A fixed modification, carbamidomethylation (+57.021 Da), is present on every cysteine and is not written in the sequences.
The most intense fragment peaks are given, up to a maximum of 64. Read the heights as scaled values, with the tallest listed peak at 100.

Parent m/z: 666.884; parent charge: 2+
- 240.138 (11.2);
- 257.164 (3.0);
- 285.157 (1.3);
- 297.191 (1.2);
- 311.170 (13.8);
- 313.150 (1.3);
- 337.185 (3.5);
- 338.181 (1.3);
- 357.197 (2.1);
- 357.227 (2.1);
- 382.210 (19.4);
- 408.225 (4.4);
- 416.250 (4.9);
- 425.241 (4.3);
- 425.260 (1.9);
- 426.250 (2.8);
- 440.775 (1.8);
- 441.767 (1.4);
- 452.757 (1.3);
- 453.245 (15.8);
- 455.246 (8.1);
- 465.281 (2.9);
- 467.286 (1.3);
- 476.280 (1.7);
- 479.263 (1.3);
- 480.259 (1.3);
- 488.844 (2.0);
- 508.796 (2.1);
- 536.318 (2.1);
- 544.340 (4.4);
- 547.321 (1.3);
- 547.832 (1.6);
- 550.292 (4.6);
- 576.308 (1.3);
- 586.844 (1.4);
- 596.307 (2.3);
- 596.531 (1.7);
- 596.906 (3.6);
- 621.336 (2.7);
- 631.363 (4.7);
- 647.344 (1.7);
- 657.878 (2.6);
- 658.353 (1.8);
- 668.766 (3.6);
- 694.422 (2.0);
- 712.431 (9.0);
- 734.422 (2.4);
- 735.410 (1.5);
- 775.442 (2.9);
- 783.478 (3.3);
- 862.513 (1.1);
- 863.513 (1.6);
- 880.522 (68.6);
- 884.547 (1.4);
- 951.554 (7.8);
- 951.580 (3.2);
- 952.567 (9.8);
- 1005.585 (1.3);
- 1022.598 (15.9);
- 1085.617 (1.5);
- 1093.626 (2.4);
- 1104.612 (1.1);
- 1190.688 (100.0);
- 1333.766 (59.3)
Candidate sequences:
1. AAPAAAPAPAKPATK: 0.99
Mods: none
Elemental formula: C60H101N17O17
Explained intensity: 69%
Bonds covered: 11 of 14
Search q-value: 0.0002
From protein: Stalk-specific protein X (stpX, A0A0H3C927)
Protein positions: 186-200
Species: Caulobacter vibrioides
Precursor neutral mass: 1331.753 Da
Peptide ends: one end was not made by the enzyme
Fragment matches:
- 240.138 (11.2) b3;
- 257.164 (3.0) unassigned;
- 285.157 (1.3) unassigned;
- 297.191 (1.2) int PAK;
- 311.170 (13.8) b4;
- 313.150 (1.3) unassigned;
- 337.185 (3.5) int APAP;
- 338.181 (1.3) unassigned;
- 357.197 (2.1) unassigned;
- 357.227 (2.1) unassigned;
- 382.210 (19.4) b5;
- 408.225 (4.4) int PAAAP;
- 416.250 (4.9) y4;
- 425.241 (4.3) unassigned;
- 425.260 (1.9) unassigned;
- 426.250 (2.8) unassigned;
- 440.775 (1.8) unassigned;
- 441.767 (1.4) unassigned;
- 452.757 (1.3) unassigned;
- 453.245 (15.8) b6;
- 455.246 (8.1) unassigned;
- 465.281 (2.9) int PAPAK;
- 467.286 (1.3) y10-H2O^2+;
- 476.280 (1.7) y10^2+;
- 479.263 (1.3) int PAAAPA;
- 480.259 (1.3) unassigned;
- 488.844 (2.0) unassigned;
- 508.796 (2.1) unassigned;
- 536.318 (2.1) unassigned;
- 544.340 (4.4) y5;
- 547.321 (1.3) y12^2+;
- 547.832 (1.6) unassigned;
- 550.292 (4.6) b7;
- 576.308 (1.3) unassigned;
- 586.844 (1.4) y13-H2O^2+;
- 596.307 (2.3) unassigned;
- 596.531 (1.7) unassigned;
- 596.906 (3.6) unassigned;
- 621.336 (2.7) b8;
- 631.363 (4.7) y14^2+;
- 647.344 (1.7) unassigned;
- 657.878 (2.6) prec-H2O^2+;
- 658.353 (1.8) unassigned;
- 668.766 (3.6) unassigned;
- 694.422 (2.0) y7-H2O;
- 712.431 (9.0) y7;
- 734.422 (2.4) unassigned;
- 735.410 (1.5) unassigned;
- 775.442 (2.9) unassigned;
- 783.478 (3.3) y8;
- 862.513 (1.1) y9-H2O;
- 863.513 (1.6) y9-NH3;
- 880.522 (68.6) y9;
- 884.547 (1.4) unassigned;
- 951.554 (7.8) y10;
- 951.580 (3.2) unassigned;
- 952.567 (9.8) unassigned;
- 1005.585 (1.3) y11-NH3;
- 1022.598 (15.9) y11;
- 1085.617 (1.5) b13;
- 1093.626 (2.4) y12;
- 1104.612 (1.1) unassigned;
- 1190.688 (100.0) y13;
- 1333.766 (59.3) unassigned

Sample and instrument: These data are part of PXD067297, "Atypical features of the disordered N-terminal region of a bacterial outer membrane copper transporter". Sample origin: Caulobacter vibrioides NA1000. Sample details: strain: NA1000; medium: PYE. The protease used was trypsin. Instrument | timsTOF Pro.